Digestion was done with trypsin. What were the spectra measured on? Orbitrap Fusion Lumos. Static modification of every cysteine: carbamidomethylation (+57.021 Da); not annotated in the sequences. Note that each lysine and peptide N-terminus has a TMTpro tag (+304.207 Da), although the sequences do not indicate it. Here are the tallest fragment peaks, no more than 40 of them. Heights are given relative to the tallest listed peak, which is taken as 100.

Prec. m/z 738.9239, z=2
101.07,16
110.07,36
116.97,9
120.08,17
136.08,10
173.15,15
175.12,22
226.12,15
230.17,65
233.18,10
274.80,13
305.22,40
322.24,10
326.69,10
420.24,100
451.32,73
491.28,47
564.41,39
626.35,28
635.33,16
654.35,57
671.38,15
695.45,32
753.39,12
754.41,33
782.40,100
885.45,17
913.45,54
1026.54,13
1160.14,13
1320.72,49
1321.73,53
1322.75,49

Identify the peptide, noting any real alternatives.
DAYQMLK
Confidence: 0.99

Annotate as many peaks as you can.
782.40 b_4; 420.24 b_1; 451.32 y_1; 654.35 b_3; 913.45 b_5; 491.28 b_2; 305.22 intact tag; 564.41 y_2; 754.41 a_4; 695.45 y_3; 626.35 a_3; 885.45 a_5; 101.07 Q immonium; 1026.54 b_6; 136.08 Y immonium

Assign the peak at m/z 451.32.
m/z 451.32 is identified as y_1, representing the last residue (K), charge 1+.

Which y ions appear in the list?
y1, y2 and y3.

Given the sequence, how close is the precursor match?
From the calculated m/z, 738.9224, an error of +2.0 ppm follows.